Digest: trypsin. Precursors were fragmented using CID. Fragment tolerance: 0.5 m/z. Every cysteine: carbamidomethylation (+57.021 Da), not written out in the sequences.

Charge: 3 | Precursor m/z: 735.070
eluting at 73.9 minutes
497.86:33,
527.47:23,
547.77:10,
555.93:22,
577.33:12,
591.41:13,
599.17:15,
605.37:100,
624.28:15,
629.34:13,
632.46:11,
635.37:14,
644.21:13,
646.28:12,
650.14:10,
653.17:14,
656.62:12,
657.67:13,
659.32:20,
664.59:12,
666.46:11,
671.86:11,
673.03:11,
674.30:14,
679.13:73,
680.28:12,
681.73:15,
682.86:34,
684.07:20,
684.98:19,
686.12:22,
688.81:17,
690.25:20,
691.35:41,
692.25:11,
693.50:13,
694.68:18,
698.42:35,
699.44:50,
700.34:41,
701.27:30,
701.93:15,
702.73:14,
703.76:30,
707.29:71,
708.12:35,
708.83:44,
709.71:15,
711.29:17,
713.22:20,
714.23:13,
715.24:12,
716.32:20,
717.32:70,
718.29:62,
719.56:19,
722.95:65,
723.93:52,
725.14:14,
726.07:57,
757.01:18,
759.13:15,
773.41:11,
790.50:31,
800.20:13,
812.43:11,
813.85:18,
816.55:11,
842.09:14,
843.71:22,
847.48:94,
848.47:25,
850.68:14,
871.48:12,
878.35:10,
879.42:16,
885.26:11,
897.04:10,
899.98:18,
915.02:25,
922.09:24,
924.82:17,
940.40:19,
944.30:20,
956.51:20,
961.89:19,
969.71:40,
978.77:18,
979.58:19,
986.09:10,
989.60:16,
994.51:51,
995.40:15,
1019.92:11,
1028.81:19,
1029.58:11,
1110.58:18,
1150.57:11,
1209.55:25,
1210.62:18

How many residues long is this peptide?
Peptide length = 20 residues.

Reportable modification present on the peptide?
No, none to report.

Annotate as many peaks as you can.
577.33 = y5; 691.35 = y6; 790.50 = y7; 847.48 = y8; 994.51 = y9; 497.86 = y9++; 1150.57 = y11; 632.46 = y12++; 812.43 = b7; 1110.58 = b10; 555.93 = b10++; 605.37 = b11++; 679.13 = b12++; 707.29 = b13++; 757.01 = b14++; 871.48 = b16++; 922.09 = b17++; 674.30 = y6-NH3; 773.41 = y7-NH3; 698.42 = b13-H2O++; 969.71 = b18-H2O++; 692.25 = y6 isotope; 848.47 = y8 isotope; 995.40 = y9 isotope

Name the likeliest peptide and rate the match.
ILESQLQQIGVFGVNDTITK
P(correct): 99%

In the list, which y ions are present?
y5, y6, y7, y8, y9, y11 and y12.

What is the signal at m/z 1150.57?
What appears at m/z 1150.57 is y11, namely the last 11 residues (GVFGVNDTITK), charge 1+.

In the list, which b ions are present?
b7, b10, b11, b12, b13, b14, b16 and b17.